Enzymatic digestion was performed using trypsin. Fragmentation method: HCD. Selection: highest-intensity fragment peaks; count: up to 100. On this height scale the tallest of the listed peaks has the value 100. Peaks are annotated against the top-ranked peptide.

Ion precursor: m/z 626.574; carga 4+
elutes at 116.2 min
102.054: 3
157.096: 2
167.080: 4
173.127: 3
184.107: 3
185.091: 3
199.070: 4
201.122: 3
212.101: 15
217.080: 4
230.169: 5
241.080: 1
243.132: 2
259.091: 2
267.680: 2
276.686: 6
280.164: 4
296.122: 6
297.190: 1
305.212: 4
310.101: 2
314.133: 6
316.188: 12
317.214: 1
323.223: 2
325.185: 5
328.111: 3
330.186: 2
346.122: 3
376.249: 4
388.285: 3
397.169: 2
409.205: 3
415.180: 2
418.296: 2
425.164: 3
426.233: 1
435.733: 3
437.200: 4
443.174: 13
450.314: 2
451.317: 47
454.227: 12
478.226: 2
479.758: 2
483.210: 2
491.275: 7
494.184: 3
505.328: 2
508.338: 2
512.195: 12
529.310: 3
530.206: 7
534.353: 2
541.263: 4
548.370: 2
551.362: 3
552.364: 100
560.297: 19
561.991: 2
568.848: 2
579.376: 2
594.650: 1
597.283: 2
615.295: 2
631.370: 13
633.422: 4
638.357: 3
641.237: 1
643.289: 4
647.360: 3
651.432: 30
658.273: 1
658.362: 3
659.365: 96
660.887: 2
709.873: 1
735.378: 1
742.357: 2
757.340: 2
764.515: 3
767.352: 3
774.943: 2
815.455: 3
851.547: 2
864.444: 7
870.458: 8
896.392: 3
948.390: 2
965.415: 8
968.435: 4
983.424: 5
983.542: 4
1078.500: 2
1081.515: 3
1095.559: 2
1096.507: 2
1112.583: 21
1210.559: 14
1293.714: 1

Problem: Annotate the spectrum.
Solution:
451.317 y_1 +K(+304.21)
552.364 y_2 +T
276.686 y_2²⁺
651.432 y_3 +V
764.515 y_4 +L
851.547 y_5 +S
1293.714 y_9
647.360 y_9²⁺
376.249 b_1 +(+304.21)-A
491.275 b_2 +D
658.273 b_3 +S(+79.97)
757.340 b_4 +V
968.435 b_6 +PN
1081.515 b_7 +L
1210.559 b_8 +E
534.353 y_2-H2O
267.680 y_2-H2O²⁺
633.422 y_3-H2O
317.214 y_3-H2O²⁺
638.357 y_9-H2O²⁺
560.297 b_3-H3PO4
659.365 b_4-H3PO4
870.458 b_6-H3PO4
983.542 b_7-H3PO4
1112.583 b_8-H3PO4
157.096 internal-PS-CO
167.080 internal-PS-H2O
173.127 internal-SL-CO
184.107 internal-PN-CO
185.091 internal-PS
199.070 internal-SE-H2O
201.122 internal-SL
212.101 internal-PN
217.080 internal-SE
241.080 internal-EE-H2O
243.132 internal-LE
259.091 internal-EE
296.122 internal-EPS-H2O
314.133 internal-EPS
325.185 internal-PNL
328.111 internal-SEE-H2O
346.122 internal-SEE
443.174 internal-EPSE
454.227 internal-PNLE
530.206 internal-PSEES
643.289 internal-PSEESL
102.054 imm. E
305.212 intact tag

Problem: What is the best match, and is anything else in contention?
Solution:
  (+304.21)-ADS(+79.97)VPNLEPSEESLVTK(+304.21) 99%